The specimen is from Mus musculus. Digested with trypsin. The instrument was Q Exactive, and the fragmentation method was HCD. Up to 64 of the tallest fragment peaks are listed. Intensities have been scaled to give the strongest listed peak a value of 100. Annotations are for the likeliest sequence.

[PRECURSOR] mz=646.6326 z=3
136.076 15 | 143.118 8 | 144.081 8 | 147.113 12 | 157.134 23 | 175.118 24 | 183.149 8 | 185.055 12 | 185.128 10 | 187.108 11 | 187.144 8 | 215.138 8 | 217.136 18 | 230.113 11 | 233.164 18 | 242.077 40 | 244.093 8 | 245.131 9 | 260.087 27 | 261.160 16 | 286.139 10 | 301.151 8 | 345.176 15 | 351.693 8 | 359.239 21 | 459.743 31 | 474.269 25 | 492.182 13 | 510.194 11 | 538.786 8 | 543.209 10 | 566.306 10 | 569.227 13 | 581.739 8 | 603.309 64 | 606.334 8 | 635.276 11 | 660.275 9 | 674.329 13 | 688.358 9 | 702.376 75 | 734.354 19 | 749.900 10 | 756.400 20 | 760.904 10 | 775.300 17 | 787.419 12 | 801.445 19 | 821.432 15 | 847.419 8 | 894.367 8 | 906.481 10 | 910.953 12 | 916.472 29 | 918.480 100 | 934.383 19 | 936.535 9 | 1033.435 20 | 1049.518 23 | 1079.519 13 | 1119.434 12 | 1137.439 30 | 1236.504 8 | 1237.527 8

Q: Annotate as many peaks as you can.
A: 175.118 y1, 359.239 y3, 474.269 y4, 603.309 y5, 702.376 y6, 351.693 y6++, 801.445 y7, 916.472 y8, 847.419 y16++, 510.194 b5, 894.367 b9, 1137.439 b11, 569.227 b11++, 1236.504 b12, 492.182 b5-H2O, 660.275 b7-H2O, 775.300 b8-H2O, 1119.434 b11-H2O, 244.093 internal DGA

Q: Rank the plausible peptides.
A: EDGAHPADTQDVVEDALR
How sure: 99%

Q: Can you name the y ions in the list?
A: y1, y3, y4, y5, y6, y7, y8 and y16.